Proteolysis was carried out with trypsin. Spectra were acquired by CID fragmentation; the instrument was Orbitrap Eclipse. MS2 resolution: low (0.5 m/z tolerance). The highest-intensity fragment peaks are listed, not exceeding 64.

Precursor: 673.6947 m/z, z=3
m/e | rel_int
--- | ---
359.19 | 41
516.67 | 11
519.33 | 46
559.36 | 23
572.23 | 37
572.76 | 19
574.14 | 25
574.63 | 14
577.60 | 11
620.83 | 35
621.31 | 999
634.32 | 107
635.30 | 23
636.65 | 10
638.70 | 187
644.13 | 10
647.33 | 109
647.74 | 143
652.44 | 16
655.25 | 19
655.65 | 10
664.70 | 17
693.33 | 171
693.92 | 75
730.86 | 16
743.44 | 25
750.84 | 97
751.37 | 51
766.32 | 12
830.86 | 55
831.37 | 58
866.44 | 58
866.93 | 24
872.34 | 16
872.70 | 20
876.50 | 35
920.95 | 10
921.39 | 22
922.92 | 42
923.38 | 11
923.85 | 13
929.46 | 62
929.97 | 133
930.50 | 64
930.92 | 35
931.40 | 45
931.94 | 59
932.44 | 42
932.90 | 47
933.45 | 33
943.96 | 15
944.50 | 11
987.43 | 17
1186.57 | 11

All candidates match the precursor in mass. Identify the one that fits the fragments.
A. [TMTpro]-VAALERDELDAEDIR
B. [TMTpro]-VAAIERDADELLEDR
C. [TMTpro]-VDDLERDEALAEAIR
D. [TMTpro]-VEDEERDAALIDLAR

C

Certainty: 0.99
Identified fragments:
359.19 → y3
519.33 → b2
559.36 → y5
572.23 → y10++
634.32 → b3
635.30 → b3 iso1
638.70 → b8++
693.33 → y12++
743.44 → y7
750.84 → y13++
830.86 → b12++
866.44 → b13++
876.50 → b5
922.92 → b14++